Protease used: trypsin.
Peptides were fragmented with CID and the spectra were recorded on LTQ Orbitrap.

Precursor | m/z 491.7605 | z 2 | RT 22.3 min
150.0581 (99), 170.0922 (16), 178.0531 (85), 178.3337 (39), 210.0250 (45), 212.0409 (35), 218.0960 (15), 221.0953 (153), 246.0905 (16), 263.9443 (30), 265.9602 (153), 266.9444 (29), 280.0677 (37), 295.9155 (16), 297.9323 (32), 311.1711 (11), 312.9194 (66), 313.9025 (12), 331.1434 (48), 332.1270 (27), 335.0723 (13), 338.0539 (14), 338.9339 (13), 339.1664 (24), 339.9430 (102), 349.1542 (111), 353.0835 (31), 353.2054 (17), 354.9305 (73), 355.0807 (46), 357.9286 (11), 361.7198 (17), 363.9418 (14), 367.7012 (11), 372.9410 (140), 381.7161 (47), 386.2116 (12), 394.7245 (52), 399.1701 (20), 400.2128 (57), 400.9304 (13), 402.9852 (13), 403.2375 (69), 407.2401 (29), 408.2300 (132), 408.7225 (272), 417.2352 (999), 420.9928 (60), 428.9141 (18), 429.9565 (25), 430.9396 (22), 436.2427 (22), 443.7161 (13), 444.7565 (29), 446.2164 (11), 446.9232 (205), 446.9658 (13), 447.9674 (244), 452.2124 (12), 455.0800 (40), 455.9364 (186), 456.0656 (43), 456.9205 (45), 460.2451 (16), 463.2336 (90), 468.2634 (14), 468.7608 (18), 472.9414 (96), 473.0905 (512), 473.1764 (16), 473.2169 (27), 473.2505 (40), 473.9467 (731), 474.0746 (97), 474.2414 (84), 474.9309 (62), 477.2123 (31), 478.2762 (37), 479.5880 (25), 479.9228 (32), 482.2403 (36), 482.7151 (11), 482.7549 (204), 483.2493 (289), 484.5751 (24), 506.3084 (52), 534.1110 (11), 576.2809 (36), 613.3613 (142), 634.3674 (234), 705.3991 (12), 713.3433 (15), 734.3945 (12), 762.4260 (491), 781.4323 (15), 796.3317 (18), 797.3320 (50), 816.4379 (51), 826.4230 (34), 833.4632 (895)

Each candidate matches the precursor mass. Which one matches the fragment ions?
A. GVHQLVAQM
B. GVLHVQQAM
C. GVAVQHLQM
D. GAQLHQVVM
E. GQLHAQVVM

B - GVLHVQQAM.

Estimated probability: 0.99
Identified fragments:
b8^2: 417.24
b8: 833.46
b7: 762.43
precursor-NH3^2: 483.25
b8-NH3^2: 408.72
b6: 634.37
precursor-H2O^2: 482.75
y2: 221.10
b8-H2O^2: 408.23
y3: 349.15
y1: 150.06
b5: 506.31
b8-NH3: 816.44
y3-H2O: 331.14
b7^2: 381.72
internal LHVQ: 478.28
y5: 576.28
y7: 826.42
y4: 477.21
b4: 407.24
y3-NH3: 332.13
y6: 713.34